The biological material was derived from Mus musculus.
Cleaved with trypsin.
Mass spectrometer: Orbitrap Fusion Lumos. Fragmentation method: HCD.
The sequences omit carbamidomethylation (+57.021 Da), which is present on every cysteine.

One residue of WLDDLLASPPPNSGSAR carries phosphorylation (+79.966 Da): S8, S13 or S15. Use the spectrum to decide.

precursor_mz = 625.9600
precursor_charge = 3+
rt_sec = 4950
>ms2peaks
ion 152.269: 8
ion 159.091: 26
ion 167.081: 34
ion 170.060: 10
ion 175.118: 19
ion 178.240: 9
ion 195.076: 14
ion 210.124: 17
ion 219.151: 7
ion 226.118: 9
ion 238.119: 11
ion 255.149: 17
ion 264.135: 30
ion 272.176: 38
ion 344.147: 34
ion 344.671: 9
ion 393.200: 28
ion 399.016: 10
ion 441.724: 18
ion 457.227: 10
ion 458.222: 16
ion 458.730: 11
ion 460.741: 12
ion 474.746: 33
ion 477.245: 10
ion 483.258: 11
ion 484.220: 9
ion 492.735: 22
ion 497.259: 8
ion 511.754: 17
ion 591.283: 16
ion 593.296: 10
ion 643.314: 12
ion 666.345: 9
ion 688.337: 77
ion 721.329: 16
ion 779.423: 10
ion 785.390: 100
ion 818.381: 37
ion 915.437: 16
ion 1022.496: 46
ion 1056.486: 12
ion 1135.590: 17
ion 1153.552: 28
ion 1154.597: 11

The modified residue is S8: WLDDLLAS[+79.9663]PPPNSGSAR. The evidence from y(8)++ at 393.200, y(7)+ at 688.337 and y(8)+ at 785.390 fits S8 and not S13. y(8)++ at 393.200, y(7)+ at 688.337 and y(8)+ at 785.390 can be explained by S8 but not by S15.

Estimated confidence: 99%
Marked peaks:
159.091: imm W
175.118: y(1)+
272.176: a(2)+
344.147: int. LDD
344.671: y(7)++
393.200: y(8)++
441.724: y(9)++
457.227: int. LDDL
477.245: y(5)+
511.754: y(11)-H3PO4++
591.283: y(6)+
593.296: precursor-H3PO4+++
643.314: b(5)+
688.337: y(7)+
785.390: y(8)+
1022.496: y(11)-H3PO4+
1135.590: y(12)-H3PO4+